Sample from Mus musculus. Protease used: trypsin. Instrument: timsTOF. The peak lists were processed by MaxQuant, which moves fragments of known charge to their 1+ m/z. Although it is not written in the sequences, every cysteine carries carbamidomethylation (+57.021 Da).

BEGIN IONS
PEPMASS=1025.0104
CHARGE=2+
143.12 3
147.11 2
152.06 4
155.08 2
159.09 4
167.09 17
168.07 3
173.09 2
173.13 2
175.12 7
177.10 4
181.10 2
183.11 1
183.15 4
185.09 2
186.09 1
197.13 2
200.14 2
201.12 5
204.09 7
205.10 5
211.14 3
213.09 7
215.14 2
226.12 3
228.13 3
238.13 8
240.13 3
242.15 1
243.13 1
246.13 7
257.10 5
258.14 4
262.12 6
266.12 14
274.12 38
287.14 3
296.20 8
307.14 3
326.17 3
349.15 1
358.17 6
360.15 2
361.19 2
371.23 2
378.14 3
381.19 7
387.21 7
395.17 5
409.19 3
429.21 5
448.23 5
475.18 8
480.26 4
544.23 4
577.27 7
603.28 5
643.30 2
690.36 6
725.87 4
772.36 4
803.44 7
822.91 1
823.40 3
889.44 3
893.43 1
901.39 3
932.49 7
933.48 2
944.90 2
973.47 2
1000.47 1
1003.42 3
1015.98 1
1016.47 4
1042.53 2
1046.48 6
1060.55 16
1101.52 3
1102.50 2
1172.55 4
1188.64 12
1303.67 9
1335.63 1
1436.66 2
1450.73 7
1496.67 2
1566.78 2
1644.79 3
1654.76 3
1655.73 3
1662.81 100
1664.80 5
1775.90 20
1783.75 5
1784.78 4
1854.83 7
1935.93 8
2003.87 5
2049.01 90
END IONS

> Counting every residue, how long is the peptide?
It has 16 residues.

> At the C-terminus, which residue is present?
Arginine (R).

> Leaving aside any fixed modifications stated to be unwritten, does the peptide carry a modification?
No modifications to list.

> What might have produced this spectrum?
LCLPDFDKQELLECIR
Match confidence: secure, 99%

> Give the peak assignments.
y(1) at 175.12, int LP-CO at 183.15, int PD-CO at 185.09, int LP at 211.14, int PD at 213.09, int EL-CO at 215.14, int EL at 243.13, a(2) at 246.13, b(2) at 274.12, int LPD at 326.17, int PDF at 360.15, b(3) at 387.21, y(3) at 448.23, int PDFD at 475.18, y(4) at 577.27, int PDFDK at 603.28, y(5) at 690.36, y(11)^2+ at 725.87, y(6) at 803.44, y(13)-H2O^2+ at 822.91, y(13)-NH3^2+ at 823.40, y(7) at 932.49, y(8)-H2O at 1042.53, y(8) at 1060.55, y(9) at 1188.64, y(10) at 1303.67, y(11) at 1450.73, y(13)-H2O at 1644.79, y(13) at 1662.81, y(14) at 1775.90, y(15) at 1935.93, parent at 2049.01

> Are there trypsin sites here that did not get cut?
1, on the C-terminal side of K8.

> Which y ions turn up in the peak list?
y1, y3, y4, y5, y6, y7, y8, y9, y10, y11, y13, y14 and y15.

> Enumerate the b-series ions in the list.
b2 and b3.

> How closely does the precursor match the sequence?
Calculated m/z: 1025.0108; error: -0.4 ppm.